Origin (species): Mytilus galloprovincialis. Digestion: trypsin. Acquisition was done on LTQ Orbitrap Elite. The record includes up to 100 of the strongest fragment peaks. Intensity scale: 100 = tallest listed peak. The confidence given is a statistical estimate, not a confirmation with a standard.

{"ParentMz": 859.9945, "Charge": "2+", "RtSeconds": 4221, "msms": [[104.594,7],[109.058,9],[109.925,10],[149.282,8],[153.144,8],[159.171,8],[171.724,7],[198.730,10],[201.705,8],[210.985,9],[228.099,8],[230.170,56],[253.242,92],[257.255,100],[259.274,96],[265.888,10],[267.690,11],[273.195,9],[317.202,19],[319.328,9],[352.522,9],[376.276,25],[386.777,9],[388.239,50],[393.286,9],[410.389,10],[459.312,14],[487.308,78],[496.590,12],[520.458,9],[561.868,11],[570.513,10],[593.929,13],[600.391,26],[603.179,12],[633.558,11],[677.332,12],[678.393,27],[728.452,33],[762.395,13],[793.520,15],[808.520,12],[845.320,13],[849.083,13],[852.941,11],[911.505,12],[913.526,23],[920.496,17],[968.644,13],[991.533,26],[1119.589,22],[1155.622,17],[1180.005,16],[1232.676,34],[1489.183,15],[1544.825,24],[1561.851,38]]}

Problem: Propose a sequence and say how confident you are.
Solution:
- (+229.16)-SAVLQANQNSTK(+229.16) - almost certain, 99%

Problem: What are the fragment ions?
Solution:
* 230.17 = intact tag
* 317.20 = b1+
* 376.28 = y1+
* 388.24 = b2+
* 459.31 = a3+
* 487.31 = b3+
* 600.39 = b4+
* 678.39 = y4+
* 728.45 = b5+
* 913.53 = b7+
* 920.50 = y6+
* 991.53 = y7+
* 1119.59 = y8+
* 1155.62 = b9+
* 1232.68 = y9+

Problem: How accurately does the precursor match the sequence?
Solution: The deviation from the calculated m/z of 859.9937 is +0.9 ppm.